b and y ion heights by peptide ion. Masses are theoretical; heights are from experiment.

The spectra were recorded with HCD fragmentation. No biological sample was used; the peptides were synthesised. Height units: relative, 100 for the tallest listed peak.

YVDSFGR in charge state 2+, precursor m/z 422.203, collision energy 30
175.119 ... 17 [y1]; 232.140 ... 6 [y2]; 263.139 ... 8 [b2]; 378.166 ... 1 [b3]; 379.209 ... 7 [y3];
466.241 ... 62 [y4]; 581.268 ... 100 [y5]; 680.336 ... 28 [y6]

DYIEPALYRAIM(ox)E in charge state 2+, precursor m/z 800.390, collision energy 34
148.060 ... 2 [y1]; 279.098 ... 100 [b2]; 295.096 ... 17 [y2]; 392.182 ... 29 [b3]; 521.224 ... 5 [b4];
540.281 ... 19 [y9²⁺]; 635.318 ... 5 [y5]; 798.381 ... 11 [y6]; 911.466 ... 7 [y7]; 982.503 ... 6 [y8];
1079.555 ... 53 [y9]; 1208.598 ... 10 [y10]; 1305.684 ... 2 [b11]; 1321.682 ... 1 [y11]

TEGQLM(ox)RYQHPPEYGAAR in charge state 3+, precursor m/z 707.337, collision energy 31
175.119 ... 4 [y1]; 231.098 ... 9 [b2]; 374.215 ... 2 [y4]; 382.190 ... 13 [y7²⁺]; 416.178 ... 1 [b4];
430.717 ... 100 [y8²⁺]; 499.246 ... 6 [y9²⁺]; 529.262 ... 2 [b5]; 537.278 ... 7 [y5]; 630.793 ... 16 [b10²⁺];
666.321 ... 5 [y6]; 679.320 ... 4 [b11²⁺]; 722.858 ... 1 [y12²⁺]; 763.373 ... 32 [y7]; 796.375 ... 3 [y13²⁺];
852.917 ... 3 [y14²⁺]; 860.426 ... 50 [y8]; 937.928 ... 3 [b16²⁺]; 945.457 ... 10 [y16²⁺]; 997.485 ... 3 [y9];
1123.520 ... 9 [b9]; 1125.544 ... 1 [y10]; 1260.579 ... 18 [b10]

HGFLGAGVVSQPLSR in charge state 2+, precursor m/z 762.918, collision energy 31
175.119 ... 7 [y1]; 195.088 ... 77 [b2]; 262.151 ... 3 [y2]; 342.156 ... 58 [b3]; 455.240 ... 36 [b4];
472.288 ... 22 [y4]; 507.291 ... 6 [y10²⁺]; 512.262 ... 13 [b5]; 583.299 ... 22 [b6]; 600.346 ... 6 [y5];
640.320 ... 7 [b7]; 687.378 ... 22 [y6]; 739.389 ... 13 [b8]; 786.447 ... 30 [y7]; 838.457 ... 8 [b9];
885.515 ... 10 [y8]; 925.489 ... 2 [b10]; 942.537 ... 55 [y9]; 1013.574 ... 29 [y10]; 1053.548 ... 9 [b11];
1070.595 ... 100 [y11]; 1183.679 ... 58 [y12]; 1330.748 ... 45 [y13]; 1387.769 ... 38 [y14]

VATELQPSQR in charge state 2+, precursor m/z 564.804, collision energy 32
171.113 ... 23 [b2]; 175.119 ... 5 [y1]; 272.160 ... 7 [b3]; 303.178 ... 2 [y2]; 364.706 ... 1 [y6²⁺];
390.210 ... 3 [y3]; 401.203 ... 5 [b4]; 479.751 ... 2 [y8²⁺]; 487.262 ... 100 [y4]; 514.287 ... 3 [b5];
615.321 ... 40 [y5]; 642.346 ... 2 [b6]; 728.405 ... 38 [y6]; 857.448 ... 18 [y7]; 958.495 ... 28 [y8];
1029.532 ... 9 [y9]

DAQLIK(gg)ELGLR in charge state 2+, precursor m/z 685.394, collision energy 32
175.119 ... 11 [y1]; 187.071 ... 16 [b2]; 288.203 ... 8 [y2]; 315.130 ... 62 [b3]; 345.224 ... 31 [y3];
415.248 ... 4 [y6²⁺]; 428.214 ... 41 [b4]; 458.309 ... 20 [y4]; 471.790 ... 9 [y7²⁺]; 528.332 ... 8 [y8²⁺];
541.298 ... 9 [b5]; 587.351 ... 38 [y5]; 592.362 ... 4 [y9²⁺]; 598.338 ... 3 [b10²⁺]; 627.880 ... 3 [y10²⁺];
783.436 ... 2 [b6]; 829.489 ... 100 [y6]; 912.479 ... 2 [b7]; 942.573 ... 86 [y7]; 1025.563 ... 2 [b8];
1055.657 ... 56 [y8]; 1183.716 ... 5 [y9]

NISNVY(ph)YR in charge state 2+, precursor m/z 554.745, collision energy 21
228.134 ... 33 [b2]; 315.166 ... 4 [b3]; 338.182 ... 2 [y2]; 429.209 ... 1 [b4]; 441.181 ... 3 [y6²⁺];
497.723 ... 5 [y7²⁺]; 528.278 ... 4 [b5]; 581.212 ... 14 [y3]; 680.280 ... 6 [y4]; 794.323 ... 14 [y5];
881.355 ... 100 [y6]

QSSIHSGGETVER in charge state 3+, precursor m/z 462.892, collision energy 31
175.119 ... 43 [y1]; 202.119 ... 6 [y3²⁺]; 216.098 ... 4 [b2]; 252.642 ... 9 [y4²⁺]; 277.140 ... 3 [b5²⁺];
303.130 ... 5 [b3]; 304.162 ... 74 [y2]; 403.230 ... 78 [y3]; 486.231 ... 57 [y9²⁺]; 504.278 ... 100 [y4];
542.773 ... 5 [y10²⁺]; 553.273 ... 3 [b5]; 586.289 ... 14 [y11²⁺]; 629.805 ... 23 [y12²⁺]; 633.320 ... 14 [y5];
690.342 ... 25 [y6]; 747.363 ... 59 [y7]; 834.395 ... 87 [y8]; 971.454 ... 11 [y9]

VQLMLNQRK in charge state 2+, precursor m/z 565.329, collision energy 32
147.113 ... 33 [y1]; 228.134 ... 89 [b2]; 303.214 ... 5 [y2]; 329.703 ... 3 [y5²⁺]; 341.218 ... 34 [b3];
395.224 ... 7 [y6²⁺]; 431.272 ... 6 [y3]; 451.766 ... 22 [y7²⁺]; 472.259 ... 2 [b4]; 515.795 ... 14 [y8²⁺];
545.315 ... 25 [y4]; 658.399 ... 40 [y5]; 789.440 ... 57 [y6]; 902.524 ... 100 [y7]; 983.545 ... 3 [b8];
1030.583 ... 5 [y8]

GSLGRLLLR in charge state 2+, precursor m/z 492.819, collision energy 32
145.061 ... 10 [b2]; 175.119 ... 100 [y1]; 258.145 ... 4 [b3]; 288.203 ... 12 [y2]; 315.166 ... 2 [b4];
349.221 ... 3 [b7²⁺]; 364.250 ... 4 [y6²⁺]; 401.287 ... 14 [y3]; 420.793 ... 8 [y7²⁺]; 464.309 ... 3 [y8²⁺];
471.267 ... 12 [b5]; 514.371 ... 28 [y4]; 584.352 ... 7 [b6]; 697.436 ... 32 [b7]; 727.494 ... 1 [y6];
810.520 ... 53 [b8]

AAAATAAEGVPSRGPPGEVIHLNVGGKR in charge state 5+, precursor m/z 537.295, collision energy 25
143.081 ... 12 [b2]; 214.119 ... 8 [b3]; 285.156 ... 3 [b4]; 386.203 ... 3 [b5]; 440.759 ... 2 [y8²⁺];
457.241 ... 3 [b6]; 497.301 ... 1 [y9²⁺]; 528.278 ... 2 [b7]; 546.835 ... 1 [y10²⁺]; 591.667 ... 1 [y17³⁺];
624.018 ... 100 [y18³⁺]; 630.368 ... 2 [y6]; 657.041 ... 3 [y19³⁺]; 676.048 ... 30 [y20³⁺]; 688.394 ... 2 [y13²⁺];
714.342 ... 6 [b9]; 719.063 ... 17 [y21³⁺]; 742.742 ... 19 [y22³⁺]; 766.421 ... 7 [y23³⁺]; 800.103 ... 3 [y24³⁺];
880.511 ... 1 [y8]

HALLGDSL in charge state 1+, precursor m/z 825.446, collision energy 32
209.103 ... 100 [b2]; 322.187 ... 71 [b3]; 435.271 ... 36 [b4]; 492.293 ... 13 [b5]; 504.266 ... 10 [y5];
607.320 ... 29 [b6]; 617.350 ... 16 [y6]; 694.352 ... 17 [b7]

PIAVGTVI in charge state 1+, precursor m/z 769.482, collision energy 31
211.144 ... 29 [b2]; 231.170 ... 5 [y2]; 282.181 ... 100 [b3]; 381.250 ... 38 [b4]; 438.271 ... 8 [b5];
488.308 ... 3 [y5]; 539.319 ... 20 [b6]; 638.387 ... 10 [b7]